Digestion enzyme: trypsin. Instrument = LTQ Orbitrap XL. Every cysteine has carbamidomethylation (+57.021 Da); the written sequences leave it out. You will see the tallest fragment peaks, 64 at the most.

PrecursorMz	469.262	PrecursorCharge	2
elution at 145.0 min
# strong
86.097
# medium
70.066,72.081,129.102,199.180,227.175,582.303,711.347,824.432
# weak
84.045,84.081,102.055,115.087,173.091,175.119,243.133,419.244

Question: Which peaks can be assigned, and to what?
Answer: 86.097 immonium L/I, 711.347 y5, 199.180 a2, 582.303 y4, 824.432 y6, 227.175 b2, 175.119 y1, 84.045 immonium E-H2O, 102.055 immonium E, 419.244 y3, 243.133 int. LE

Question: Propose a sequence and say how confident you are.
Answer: ILEYLMR
Confidence: probable
Lower-ranked matches: LLEYLMR [outside chance]
I/L variants: identical fragment masses.